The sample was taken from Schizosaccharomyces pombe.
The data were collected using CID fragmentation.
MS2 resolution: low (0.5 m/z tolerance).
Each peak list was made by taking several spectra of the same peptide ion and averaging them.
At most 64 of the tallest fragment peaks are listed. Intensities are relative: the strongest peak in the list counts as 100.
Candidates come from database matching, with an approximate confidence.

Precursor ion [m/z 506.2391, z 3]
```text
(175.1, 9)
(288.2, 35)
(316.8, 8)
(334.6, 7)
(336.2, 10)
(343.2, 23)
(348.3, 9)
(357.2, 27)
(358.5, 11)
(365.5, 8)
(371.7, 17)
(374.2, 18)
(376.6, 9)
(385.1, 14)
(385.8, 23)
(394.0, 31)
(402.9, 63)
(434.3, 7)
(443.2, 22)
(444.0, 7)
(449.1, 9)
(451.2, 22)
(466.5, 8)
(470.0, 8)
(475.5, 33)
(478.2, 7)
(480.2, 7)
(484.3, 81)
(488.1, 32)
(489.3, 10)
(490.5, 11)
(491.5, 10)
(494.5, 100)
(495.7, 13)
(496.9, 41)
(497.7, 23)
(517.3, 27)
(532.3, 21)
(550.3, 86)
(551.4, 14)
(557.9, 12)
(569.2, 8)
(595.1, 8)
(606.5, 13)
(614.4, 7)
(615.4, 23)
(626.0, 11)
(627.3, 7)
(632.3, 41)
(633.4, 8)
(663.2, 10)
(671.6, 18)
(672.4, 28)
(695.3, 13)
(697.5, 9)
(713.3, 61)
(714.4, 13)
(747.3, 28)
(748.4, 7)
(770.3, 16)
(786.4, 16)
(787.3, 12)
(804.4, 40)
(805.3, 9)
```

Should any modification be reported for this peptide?
No modifications to list.

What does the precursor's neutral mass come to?
1515.695 Da, where the mass equals 3 times (m/z − 1.00728).

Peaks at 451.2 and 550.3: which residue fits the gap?
gap=99.1; residue=valine (V); residue mass=99.1

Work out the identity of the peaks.
y1 175.1 | y2 288.2 | y4 517.3 | y5 632.3 | y5++ 316.8 | y6 747.3 | y6++ 374.2 | y7 804.4 | y7++ 402.9 | y8++ 484.3 | y10++ 569.2 | y11++ 626.0 | b4 451.2 | b5 550.3 | b6 713.3 | b6++ 357.2 | b7 770.3 | b7++ 385.8 | b8++ 443.2 | b10++ 557.9 | b11++ 615.4 | y5-H2O 614.4 | b5-H2O 532.3 | b6-H2O 695.3 | b6-H2O++ 348.3 | b5 isotope 551.4 | y5 isotope 633.4 | b6 isotope 714.4 | y6 isotope 748.4 | y7 isotope 805.3

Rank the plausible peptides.
EHIAVYGDDNDLR (99%)

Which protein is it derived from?
Glutamine synthetase (gln1, Q09179), residues 284 to 296.